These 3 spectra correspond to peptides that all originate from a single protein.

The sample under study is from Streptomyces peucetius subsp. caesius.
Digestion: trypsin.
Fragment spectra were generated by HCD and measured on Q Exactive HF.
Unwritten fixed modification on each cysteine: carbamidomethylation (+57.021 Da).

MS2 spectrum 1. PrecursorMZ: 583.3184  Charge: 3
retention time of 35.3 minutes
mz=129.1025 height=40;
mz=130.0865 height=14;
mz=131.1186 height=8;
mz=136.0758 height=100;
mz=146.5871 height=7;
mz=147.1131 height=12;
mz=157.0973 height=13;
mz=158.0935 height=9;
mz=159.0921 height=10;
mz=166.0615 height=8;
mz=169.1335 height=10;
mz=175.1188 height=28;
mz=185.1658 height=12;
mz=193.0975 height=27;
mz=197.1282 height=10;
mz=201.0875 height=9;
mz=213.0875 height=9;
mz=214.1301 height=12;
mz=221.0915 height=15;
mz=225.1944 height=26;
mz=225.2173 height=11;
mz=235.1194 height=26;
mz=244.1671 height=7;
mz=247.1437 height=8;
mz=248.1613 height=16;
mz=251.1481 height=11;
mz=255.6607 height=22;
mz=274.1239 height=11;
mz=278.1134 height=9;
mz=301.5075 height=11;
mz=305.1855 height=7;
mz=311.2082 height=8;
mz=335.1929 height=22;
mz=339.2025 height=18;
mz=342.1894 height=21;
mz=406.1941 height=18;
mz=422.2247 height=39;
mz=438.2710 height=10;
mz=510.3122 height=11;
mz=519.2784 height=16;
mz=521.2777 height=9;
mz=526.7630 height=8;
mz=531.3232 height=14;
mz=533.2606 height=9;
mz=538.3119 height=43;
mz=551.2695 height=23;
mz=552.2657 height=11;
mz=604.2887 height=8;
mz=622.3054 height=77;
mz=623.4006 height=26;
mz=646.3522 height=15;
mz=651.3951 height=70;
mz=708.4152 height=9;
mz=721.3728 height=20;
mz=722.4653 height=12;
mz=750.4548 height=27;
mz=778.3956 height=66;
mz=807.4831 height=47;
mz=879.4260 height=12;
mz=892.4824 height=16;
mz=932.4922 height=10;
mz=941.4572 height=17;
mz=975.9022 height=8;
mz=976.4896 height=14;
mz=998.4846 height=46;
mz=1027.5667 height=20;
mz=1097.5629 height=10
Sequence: GRQPVLVGYGVAESSTK (99%)
Peak assignments: y1-18 at 129.1025, y1-17 at 130.0865, Imm-Y at 136.0758, y1 at 147.1131, int. VG at 157.0973, y3-18^2+ at 159.0921, int. PV-28 at 169.1335, int. GY-28 at 193.0975, int. PV at 197.1282, int. AE at 201.0875, b2 at 214.1301, int. GY at 221.0915, y2 at 248.1613, int. GYG at 278.1134, y3 at 335.1929, b3 at 342.1894, y4 at 422.2247, int. QPVL at 438.2710, a5 at 510.3122, b5-17 at 521.2777, y5-18 at 533.2606, b5 at 538.3119, y5 at 551.2695, y6-18 at 604.2887, y6 at 622.3054, a6 at 623.4006, y13-18^2+ at 646.3522, b6 at 651.3951, y7 at 721.3728, y8 at 778.3956, b8 at 807.4831, y9 at 941.4572, y10 at 998.4846, b10 at 1027.5667

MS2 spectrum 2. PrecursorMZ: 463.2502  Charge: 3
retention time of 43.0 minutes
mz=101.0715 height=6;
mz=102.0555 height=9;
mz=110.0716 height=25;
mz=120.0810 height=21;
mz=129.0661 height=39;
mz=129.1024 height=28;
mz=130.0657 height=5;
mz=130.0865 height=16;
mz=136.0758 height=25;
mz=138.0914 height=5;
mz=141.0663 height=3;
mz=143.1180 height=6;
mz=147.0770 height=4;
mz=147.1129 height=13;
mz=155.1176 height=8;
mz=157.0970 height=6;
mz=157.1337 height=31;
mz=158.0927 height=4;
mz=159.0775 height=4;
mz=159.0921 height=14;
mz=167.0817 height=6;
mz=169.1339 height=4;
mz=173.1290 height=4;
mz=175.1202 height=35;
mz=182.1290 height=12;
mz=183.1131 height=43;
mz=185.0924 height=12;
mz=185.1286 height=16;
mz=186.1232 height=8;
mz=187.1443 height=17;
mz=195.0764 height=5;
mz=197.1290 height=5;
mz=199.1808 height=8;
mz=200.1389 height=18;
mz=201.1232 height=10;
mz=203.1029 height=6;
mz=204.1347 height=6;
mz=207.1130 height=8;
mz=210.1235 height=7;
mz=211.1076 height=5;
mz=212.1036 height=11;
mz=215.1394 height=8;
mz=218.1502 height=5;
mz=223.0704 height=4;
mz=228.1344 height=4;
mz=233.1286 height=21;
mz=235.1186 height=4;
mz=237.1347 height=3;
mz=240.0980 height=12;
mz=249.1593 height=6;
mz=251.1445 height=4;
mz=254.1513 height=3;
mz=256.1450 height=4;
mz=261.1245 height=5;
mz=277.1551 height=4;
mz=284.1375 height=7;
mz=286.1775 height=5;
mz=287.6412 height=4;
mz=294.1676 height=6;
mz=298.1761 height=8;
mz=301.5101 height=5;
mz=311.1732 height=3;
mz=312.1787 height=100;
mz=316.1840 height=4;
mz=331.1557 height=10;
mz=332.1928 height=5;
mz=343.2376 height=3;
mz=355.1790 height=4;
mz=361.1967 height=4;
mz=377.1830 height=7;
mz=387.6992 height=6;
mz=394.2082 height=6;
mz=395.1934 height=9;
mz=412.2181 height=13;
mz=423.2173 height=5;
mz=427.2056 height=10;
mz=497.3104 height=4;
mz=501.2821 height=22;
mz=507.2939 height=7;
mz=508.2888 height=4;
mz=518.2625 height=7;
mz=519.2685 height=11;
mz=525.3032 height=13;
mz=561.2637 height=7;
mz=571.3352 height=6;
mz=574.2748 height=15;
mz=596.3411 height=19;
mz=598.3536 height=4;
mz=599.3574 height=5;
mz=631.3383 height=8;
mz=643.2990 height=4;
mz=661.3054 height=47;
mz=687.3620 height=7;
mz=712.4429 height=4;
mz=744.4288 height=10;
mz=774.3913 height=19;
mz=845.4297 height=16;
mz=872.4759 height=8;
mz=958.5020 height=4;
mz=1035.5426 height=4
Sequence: QVTTLALSFDHR (99%)
Peak assignments: a1 at 101.0715, Imm-H at 110.0716, Imm-F at 120.0810, y1-17 at 158.0927, y1 at 175.1202, a2 at 200.1389, b2-18 at 210.1235, b2-17 at 211.1076, b2 at 228.1344, int. TLA at 286.1775, y4^2+ at 287.6412, y2-18 at 294.1676, b3-18 at 311.1732, y2 at 312.1787, y5^2+ at 331.1557, y6^2+ at 387.6992, b4-18 at 412.2181, y7^2+ at 423.2173, y3 at 427.2056, b5-18 at 525.3032, y4 at 574.2748, b6-18 at 596.3411, y5-18 at 643.2990, y5 at 661.3054, y6 at 774.3913, y7 at 845.4297

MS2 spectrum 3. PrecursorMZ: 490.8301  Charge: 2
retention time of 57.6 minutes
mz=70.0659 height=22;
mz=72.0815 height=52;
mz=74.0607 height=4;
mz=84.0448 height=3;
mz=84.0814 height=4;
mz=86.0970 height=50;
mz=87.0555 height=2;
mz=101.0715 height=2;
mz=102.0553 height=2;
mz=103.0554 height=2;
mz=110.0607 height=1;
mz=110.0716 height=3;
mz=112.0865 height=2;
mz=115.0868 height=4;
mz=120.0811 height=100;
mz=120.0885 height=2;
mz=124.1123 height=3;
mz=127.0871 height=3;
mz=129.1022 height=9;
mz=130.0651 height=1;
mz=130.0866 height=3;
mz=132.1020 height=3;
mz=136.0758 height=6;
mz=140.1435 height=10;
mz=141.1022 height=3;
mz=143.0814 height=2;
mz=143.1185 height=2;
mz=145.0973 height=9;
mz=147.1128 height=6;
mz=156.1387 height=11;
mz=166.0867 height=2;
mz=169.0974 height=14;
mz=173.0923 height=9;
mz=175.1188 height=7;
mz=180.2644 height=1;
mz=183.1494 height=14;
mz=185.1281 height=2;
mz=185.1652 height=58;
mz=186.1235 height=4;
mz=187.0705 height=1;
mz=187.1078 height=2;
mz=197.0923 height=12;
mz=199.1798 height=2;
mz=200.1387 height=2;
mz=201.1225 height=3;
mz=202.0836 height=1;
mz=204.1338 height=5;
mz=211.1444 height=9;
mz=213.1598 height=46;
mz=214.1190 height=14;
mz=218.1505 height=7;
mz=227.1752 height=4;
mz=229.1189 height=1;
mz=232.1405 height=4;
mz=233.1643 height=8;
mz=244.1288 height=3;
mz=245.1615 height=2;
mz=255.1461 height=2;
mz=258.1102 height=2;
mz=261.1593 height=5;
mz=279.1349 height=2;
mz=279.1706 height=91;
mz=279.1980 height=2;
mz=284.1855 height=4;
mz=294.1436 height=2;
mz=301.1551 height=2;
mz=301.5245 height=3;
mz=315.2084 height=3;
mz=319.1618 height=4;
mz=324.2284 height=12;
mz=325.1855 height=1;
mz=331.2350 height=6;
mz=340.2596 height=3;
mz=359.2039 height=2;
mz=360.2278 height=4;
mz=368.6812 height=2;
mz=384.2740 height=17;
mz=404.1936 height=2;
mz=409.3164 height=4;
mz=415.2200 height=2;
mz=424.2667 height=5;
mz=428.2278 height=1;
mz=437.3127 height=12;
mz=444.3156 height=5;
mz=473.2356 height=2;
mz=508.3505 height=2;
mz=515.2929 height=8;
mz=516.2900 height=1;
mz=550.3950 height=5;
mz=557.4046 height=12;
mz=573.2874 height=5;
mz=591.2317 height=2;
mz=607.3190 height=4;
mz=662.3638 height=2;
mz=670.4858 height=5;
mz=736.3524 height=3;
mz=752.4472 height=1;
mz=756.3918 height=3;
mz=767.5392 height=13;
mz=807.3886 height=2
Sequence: VNPLLLIAK (99%)
Peak assignments: Imm-P at 70.0659, Imm-V at 72.0815, Imm-K-17 at 84.0814, Imm-L/I at 86.0970, Imm-N at 87.0555, y1-18 at 129.1022, y1-17 at 130.0866, y1 at 147.1128, a2 at 186.1235, b2-17 at 197.0923, y2-18 at 200.1387, y2-17 at 201.1225, b2 at 214.1190, y2 at 218.1505, b3-17 at 294.1436, int. PLL at 324.2284, int. NPL at 325.1855, y3 at 331.2350, int. LLL at 340.2596, y7^2+ at 384.2740, int. PLLL at 437.3127, y4 at 444.3156, int. PLLLI at 550.3950, y5 at 557.4046, y6 at 670.4858, y7 at 767.5392
Probably co-isolated: AADFDAAFFGVSPR (3+, m/z 490.91): b2 at 143.0814, y1 at 175.1188, b3 at 258.1102, y3 at 359.2039, y5 at 515.2929, y6 at 662.3638

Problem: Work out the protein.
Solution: Dihydrolipoamide acetyltransferase component of pyruvate dehydrogenase complex (OGH68_18975, A0ABY6I8K5).

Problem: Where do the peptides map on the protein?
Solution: GRQPVLVGYGVAESSTK (125-141), VNPLLLIAK (297-305), QVTTLALSFDHR (433-444).

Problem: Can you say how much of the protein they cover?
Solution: The coverage comes to 38 of 472 residues, or 8%.